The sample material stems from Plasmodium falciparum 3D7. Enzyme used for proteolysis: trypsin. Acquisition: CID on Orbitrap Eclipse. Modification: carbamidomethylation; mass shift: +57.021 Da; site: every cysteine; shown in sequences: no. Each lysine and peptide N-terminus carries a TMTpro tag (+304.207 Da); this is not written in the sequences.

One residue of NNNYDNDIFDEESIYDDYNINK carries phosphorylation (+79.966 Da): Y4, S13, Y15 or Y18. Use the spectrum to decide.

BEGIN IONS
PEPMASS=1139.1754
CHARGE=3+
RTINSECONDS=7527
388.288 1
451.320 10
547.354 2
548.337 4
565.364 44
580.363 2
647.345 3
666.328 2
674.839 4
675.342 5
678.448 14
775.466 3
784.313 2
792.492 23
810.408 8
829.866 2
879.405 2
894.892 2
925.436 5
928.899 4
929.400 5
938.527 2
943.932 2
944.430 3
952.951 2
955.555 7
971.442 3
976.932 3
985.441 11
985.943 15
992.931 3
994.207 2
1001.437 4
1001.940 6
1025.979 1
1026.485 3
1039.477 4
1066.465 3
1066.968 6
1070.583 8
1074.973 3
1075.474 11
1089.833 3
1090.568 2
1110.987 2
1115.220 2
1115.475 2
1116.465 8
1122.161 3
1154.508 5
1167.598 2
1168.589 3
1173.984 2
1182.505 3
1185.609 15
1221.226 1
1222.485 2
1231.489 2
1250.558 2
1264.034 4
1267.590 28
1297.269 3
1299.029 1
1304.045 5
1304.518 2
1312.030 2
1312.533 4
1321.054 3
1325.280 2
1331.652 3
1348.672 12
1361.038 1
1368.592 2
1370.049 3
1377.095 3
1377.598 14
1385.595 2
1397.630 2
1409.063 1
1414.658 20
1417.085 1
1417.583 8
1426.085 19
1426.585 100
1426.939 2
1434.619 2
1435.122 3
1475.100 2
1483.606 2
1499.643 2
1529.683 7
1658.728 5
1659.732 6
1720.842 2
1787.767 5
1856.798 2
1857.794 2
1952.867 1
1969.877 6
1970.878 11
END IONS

The site is S13, and the peptide is written NNNYDNDIFDEES(+79.97)IYDDYNINK. Placement on S13 fits y8^2 at 674.839 and y8 at 1348.672; placement on Y15 does not. There is a fit between y6 at 1070.583, y7 at 1185.609 and y8 at 1348.672 and S13, and none between y6 at 1070.583, y7 at 1185.609 and y8 at 1348.672 and Y18. Ion(s) b4 at 810.408, b8 at 1267.590 and b9 at 1414.658: match for S13, no match for Y4.

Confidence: 0.99
Explained peaks: 565.364 y2 | 1267.590 b8 | 792.492 y4 | 1414.658 b9 | 1185.609 y7 | 678.448 y3 | 1348.672 y8 | 1970.878 b14-H3PO4 iso1 | 451.320 y1 | 810.408 b4 | 1070.583 y6 | 955.555 y5 | 1529.683 b10 | 1659.732 b11 iso1 | 1066.968 y14-NH3^2 iso1 | 1969.877 b14-H3PO4 | 1001.940 y13^2 iso1 | 1658.728 b11 | 1787.767 b12 | 1154.508 b7 | 675.342 y8^2 iso1 | 925.436 b5 | 674.839 y8^2 | 1039.477 b6 | 548.337 y2-NH3 | 1001.437 y13^2 | 1331.652 y8-NH3 | 1074.973 y14^2 | 775.466 y4-NH3 | 647.345 b3 | 1026.485 y14-H3PO4^2 iso1 | 944.430 y12^2 iso1 | 1066.465 y14-NH3^2 | 992.931 y13-NH3^2 | 1168.589 y7-NH3 | 1250.558 b8-NH3 | 1857.794 b13-H3PO4 iso1 | 1397.630 b9-NH3 | 1167.598 y7-H2O | 666.328 y8-NH3^2 | 938.527 y5-NH3 | 547.354 y2-H2O | 1856.798 b13-H3PO4 | 943.932 y12^2 | 879.405 y11^2 | 1025.979 y14-H3PO4^2